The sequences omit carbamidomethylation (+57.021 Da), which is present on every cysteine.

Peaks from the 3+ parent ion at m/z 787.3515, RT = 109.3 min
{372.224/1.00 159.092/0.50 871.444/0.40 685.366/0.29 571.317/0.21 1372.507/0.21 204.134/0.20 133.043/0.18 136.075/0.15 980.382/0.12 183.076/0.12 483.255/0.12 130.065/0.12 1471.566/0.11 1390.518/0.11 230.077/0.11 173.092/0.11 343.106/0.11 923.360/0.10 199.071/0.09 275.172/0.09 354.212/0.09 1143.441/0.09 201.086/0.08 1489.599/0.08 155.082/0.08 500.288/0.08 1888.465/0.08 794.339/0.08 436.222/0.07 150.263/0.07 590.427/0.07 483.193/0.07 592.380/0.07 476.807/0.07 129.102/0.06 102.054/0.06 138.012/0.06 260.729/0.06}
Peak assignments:
102.054 → a_1
129.102 → y_1-H2O
133.043 → Imm-C(cam)
136.075 → Imm-Y
159.092 → Imm-W
173.092 → a_2
183.076 → b_2-H2O
201.086 → b_2
204.134 → y_2
230.077 → int(GGD)
275.172 → y_3
343.106 → b_3-H2O
354.212 → y_4-H2O
372.224 → y_4
436.222 → y_8(2+)
483.255 → y_5-NH3
500.288 → y_5
571.317 → y_6
685.366 → y_7
871.444 → y_8
923.360 → b_9-H2O
980.382 → b_10-H2O
1143.441 → b_11-H2O
1372.507 → b_14-H2O
1390.518 → b_14
1471.566 → b_15-H2O
1489.599 → b_15
Best match: EACESGHLGGYGGDVWNAQPAGK, fairly confident
Calculated monoisotopic mass: 2359.0288 Da; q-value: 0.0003; Source protein: Formate dehydrogenase, mitochondrial (LOC112293912, A0A7I4B448); Protein positions: 320-342; Species: Physcomitrium patens; Precursor neutral mass: 2359.033 Da; Order not shown by the fragments: E1-A2, C3-D14, G22-K23

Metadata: Organism of origin: Physcomitrium patens. Sample conditions: material: protonema; treatment: high light; time: 1 h; mixed genotypes: wild type background (plastid roGFP2 sensor line) and gr1 knockout. Proteolysis: trypsin. Instrument = Q Exactive; fragmentation = HCD.